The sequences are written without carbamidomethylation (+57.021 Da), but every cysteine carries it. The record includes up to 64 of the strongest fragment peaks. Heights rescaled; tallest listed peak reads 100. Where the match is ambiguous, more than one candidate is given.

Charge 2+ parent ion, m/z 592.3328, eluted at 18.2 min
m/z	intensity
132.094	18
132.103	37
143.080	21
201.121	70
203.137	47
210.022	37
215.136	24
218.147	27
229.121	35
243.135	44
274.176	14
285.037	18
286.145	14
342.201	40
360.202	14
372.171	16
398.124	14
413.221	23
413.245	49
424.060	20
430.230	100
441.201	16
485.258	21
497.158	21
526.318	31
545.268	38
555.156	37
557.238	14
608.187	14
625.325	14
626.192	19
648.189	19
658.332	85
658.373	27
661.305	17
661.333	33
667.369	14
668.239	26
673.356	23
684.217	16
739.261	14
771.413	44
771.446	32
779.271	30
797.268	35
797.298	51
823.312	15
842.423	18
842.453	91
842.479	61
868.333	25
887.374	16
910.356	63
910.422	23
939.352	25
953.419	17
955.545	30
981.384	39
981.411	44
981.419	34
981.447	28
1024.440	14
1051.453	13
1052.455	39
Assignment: DIIALLDPDAK
Est. probability: 0.99
Also possible: none close
Modified residues: none
Chemical formula: C53H90N12O18
Theoretical neutral mass: 1182.6496 Da
Bond coverage: 6 of 10
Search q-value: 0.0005
Neutral mass: 1182.651 Da
Peaks accounted for:
- 430.230: y4+
- 842.453: y8+
- 658.332: y6+
- 201.121: a2+
- 413.245: b4+
- 771.413: y7+
- 342.201: b3+
- 229.121: b2+
- 526.318: b5+
- 955.545: y9+
- 218.147: y2+
- 413.221: y8-NH3++

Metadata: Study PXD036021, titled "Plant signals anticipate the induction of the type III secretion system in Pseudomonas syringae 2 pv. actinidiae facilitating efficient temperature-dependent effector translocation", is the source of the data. organism=Pseudomonas syringae. Experimental condition: material: culture supernatant (secretome); medium: hrp-inducing minimal medium (HIM). The digestion used trypsin. Mass spectrometer used: TripleTOF 5600.